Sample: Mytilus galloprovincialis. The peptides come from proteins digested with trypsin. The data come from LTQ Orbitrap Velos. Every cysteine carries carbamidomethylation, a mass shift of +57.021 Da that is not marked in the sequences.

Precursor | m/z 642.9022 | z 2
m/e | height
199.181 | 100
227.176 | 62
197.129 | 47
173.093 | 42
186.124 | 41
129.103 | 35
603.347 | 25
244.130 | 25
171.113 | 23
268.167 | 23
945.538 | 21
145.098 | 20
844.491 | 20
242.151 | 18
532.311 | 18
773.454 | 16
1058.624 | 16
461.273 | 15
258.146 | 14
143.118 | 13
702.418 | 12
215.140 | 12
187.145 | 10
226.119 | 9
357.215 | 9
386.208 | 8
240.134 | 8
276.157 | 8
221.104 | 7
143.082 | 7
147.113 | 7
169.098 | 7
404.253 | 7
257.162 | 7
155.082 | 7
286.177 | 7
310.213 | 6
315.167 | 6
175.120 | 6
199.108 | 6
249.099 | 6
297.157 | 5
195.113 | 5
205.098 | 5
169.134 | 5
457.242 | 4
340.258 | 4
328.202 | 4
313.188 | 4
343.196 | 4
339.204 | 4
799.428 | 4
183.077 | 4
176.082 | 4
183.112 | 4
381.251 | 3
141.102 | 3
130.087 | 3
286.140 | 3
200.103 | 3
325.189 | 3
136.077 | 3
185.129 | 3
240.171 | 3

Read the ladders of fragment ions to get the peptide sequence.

In neutral form, the 2+ precursor at m/z 642.9022 has a mass of 1283.790 Da.

The y ladder begins at 19.018 (water plus a proton) and is read from the C-terminus:
y1 147.113: +128.095 = K
y2 276.157: +129.044 = E
y3 404.253: +128.096 = K
y4 461.273: +57.020 = G
y5 532.311: +71.038 = A
y6 603.347: +71.036 = A
y7 702.418: +99.071 = V
y8 773.454: +71.036 = A
y9 844.491: +71.037 = A
y10 945.538: +101.047 = T
y11 1058.624: +113.086 = L/I
Subtract the last y ion from the whole peptide (MH+): 226.17 = a gap consistent with L/I + L/I

b ladder from the N-terminus, baseline proton = 1.007:
b2 227.176: +226.169 = a gap consistent with L/I + L/I
b3 340.258: +113.082 = L/I

Reading, N- to C-terminus: [gap 226.169]LTAAVAAGKEK (unresolved stretches are given as masses). Read L as L or I.

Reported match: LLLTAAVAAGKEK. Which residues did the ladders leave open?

LL weighs 226.168, for the gap of 226.169.
Whole peptide: calculated 1283.781 Da, measured 1283.790.

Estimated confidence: 0.99
Explained peaks:
199.181  a2
227.176  b2
197.129  internal LT-H2O
173.093  internal TA
186.124  internal GK
129.103  y1-H2O
603.347  y6
244.130  internal TAA
171.113  internal AV
268.167  internal LTA-H2O
945.538  y10
145.098  internal TA-CO
844.491  y9
242.151  internal AAV
532.311  y5
773.454  y8
1058.624  y11
461.273  y4
258.146  y2-H2O
143.118  internal AV-CO
702.418  y7
215.140  internal LT
187.145  internal LT-CO
226.119  internal TAA-H2O
357.215  internal LTAA
276.157  y2
143.082  internal AA
147.113  y1
404.253  y3
257.162  internal AGK
155.082  internal TA-H2O
286.177  internal LTA
315.167  internal GKE
297.157  internal GKE-H2O
340.258  b3
313.188  internal AAVA
343.196  y7-NH3++
130.087  y1-NH3
200.103  internal AAG